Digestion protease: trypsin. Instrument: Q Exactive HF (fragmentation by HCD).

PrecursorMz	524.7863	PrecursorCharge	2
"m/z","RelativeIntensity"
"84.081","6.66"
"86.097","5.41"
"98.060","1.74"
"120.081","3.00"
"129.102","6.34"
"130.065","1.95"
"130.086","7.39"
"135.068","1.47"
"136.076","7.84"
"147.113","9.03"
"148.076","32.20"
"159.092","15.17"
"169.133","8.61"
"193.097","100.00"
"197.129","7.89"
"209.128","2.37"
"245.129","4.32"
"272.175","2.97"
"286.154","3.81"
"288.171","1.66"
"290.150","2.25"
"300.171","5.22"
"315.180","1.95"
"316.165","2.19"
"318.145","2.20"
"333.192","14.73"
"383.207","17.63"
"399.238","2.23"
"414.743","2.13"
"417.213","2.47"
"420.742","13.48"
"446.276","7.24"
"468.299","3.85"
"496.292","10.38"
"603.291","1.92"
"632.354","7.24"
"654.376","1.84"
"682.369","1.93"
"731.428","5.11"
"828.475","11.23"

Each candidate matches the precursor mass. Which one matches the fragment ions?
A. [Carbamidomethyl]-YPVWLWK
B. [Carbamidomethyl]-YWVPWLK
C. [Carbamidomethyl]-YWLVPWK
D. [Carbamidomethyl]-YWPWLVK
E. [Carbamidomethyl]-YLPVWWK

It's A: [Carbamidomethyl]-YPVWLWK. Series b and y, matched ions: 10 for A, 5 for B, 4 for C, 3 for D and 4 for E.

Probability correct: 0.90
Marked peaks: 84.081 [immonium K-NH3], 86.097 [immonium L/I], 129.102 [y1-H2O], 130.086 [y1-NH3], 136.076 [immonium Y], 147.113 [y1], 159.092 [immonium W], 169.133 [int(PV-CO)], 193.097 [a1], 197.129 [int(PV)], 272.175 [int(WL-CO)], 286.154 [int(VW)], 290.150 [a2], 300.171 [int(WL)], 315.180 [y2-H2O], 316.165 [y2-NH3], 318.145 [b2], 333.192 [y2], 383.207 [int(PVW)], 399.238 [int(VWL)], 414.743 [y6++], 417.213 [b3], 446.276 [y3], 496.292 [int(PVWL)], 603.291 [b4], 632.354 [y4], 682.369 [int(PVWLW)], 731.428 [y5], 828.475 [y6]